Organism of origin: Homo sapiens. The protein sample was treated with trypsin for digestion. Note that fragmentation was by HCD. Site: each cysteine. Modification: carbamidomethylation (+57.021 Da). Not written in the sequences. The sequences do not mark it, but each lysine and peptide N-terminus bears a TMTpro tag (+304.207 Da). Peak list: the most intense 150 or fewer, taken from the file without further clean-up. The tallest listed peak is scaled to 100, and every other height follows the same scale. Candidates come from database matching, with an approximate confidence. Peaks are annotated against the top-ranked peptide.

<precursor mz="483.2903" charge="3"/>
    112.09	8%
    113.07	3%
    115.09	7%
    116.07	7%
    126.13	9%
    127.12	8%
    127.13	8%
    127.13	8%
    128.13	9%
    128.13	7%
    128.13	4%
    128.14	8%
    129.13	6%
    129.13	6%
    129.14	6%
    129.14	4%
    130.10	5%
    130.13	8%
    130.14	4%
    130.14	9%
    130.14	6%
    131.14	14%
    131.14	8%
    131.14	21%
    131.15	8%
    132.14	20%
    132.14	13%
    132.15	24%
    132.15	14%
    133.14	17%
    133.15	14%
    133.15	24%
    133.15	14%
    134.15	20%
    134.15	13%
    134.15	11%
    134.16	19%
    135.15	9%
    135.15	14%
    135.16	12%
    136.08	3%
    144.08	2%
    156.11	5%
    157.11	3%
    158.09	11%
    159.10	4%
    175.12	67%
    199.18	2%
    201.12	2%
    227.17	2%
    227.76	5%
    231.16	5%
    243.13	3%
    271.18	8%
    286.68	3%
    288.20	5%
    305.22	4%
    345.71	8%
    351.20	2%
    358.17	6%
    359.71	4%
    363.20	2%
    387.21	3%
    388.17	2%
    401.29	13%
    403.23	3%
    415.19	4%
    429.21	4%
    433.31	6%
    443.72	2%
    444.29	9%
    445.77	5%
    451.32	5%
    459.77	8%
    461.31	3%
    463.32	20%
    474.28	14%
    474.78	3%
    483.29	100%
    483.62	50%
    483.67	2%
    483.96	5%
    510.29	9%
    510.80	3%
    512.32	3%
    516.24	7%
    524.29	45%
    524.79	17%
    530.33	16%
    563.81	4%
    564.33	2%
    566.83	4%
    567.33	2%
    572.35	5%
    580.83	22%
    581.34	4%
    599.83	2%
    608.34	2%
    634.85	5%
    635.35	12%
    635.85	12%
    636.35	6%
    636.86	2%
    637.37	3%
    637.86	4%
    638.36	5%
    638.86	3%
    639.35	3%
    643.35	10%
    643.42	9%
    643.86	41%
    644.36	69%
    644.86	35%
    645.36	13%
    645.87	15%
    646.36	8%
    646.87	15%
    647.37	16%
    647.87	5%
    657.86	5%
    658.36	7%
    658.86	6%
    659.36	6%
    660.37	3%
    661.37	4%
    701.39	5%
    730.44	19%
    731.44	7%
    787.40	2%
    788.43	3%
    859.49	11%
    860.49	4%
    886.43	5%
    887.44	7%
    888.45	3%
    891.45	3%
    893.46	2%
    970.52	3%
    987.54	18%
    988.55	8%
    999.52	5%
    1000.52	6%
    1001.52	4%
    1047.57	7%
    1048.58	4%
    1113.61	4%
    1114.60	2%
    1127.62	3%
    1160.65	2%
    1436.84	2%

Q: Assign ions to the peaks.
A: 112.09 imm(R-NH3); 126.13 reporter ion; 127.12 reporter ion; 127.13 reporter ion; 127.13 reporter ion; 128.13 reporter ion; 128.13 reporter ion; 128.13 reporter ion; 128.14 reporter ion; 129.13 reporter ion; 129.13 reporter ion; 129.14 reporter ion; 129.14 reporter ion; 130.13 reporter ion; 130.14 reporter ion; 130.14 reporter ion; 130.14 reporter ion; 131.14 reporter ion; 131.14 reporter ion; 131.14 reporter ion; 131.15 reporter ion; 132.14 reporter ion; 132.14 reporter ion; 132.15 reporter ion; 132.15 reporter ion; 133.14 reporter ion; 133.15 reporter ion; 133.15 reporter ion; 133.15 reporter ion; 134.15 reporter ion; 134.15 reporter ion; 134.15 reporter ion; 134.16 reporter ion; 135.15 reporter ion; 135.15 reporter ion; 135.16 reporter ion; 157.11 y1-H2O; 158.09 y1-NH3; 175.12 y1; 199.18 int(LI-CO); 201.12 int(SL); 227.17 int(LI); 231.16 b1++; 243.13 int(LE); 271.18 y2-NH3; 286.68 b2-NH3++; 288.20 y2; 305.22 whole tag; 351.20 b3-NH3++; 359.71 b3++; 401.29 y3; 403.23 b4++; 459.77 b5++; 461.31 b1; 483.29 precursor+++; 483.62 precursor+++ isotope; 483.96 precursor+++ 2nd isotope; 512.32 y4-H2O; 524.29 b6++; 524.79 b6++ isotope; 530.33 y4; 572.35 b2-NH3; 580.83 b7++; 581.34 b7++ isotope; 637.37 b8++; 643.42 y5; 701.39 b3-NH3; 730.44 y6; 731.44 y6 isotope; 788.43 b4-NH3; 859.49 y7; 860.49 y7 isotope; 970.52 y8-NH3; 987.54 y8; 988.55 y8 isotope; 1047.57 b6; 1048.58 b6 isotope; 1160.65 b7

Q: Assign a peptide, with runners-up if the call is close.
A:
1) RQESLELIR (firm, 99%)

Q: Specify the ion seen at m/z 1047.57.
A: The peak at m/z 1047.57 belongs to b6, i.e. the first 6 residues (RQESLE), charge 1+.

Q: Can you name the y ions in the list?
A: y1, y2, y3, y4, y5, y6, y7 and y8.

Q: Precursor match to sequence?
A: Since the calculated m/z is 483.2899, the error works out to +0.8 ppm.

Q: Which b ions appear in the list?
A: b1, b3, b4, b5, b6, b7 and b8.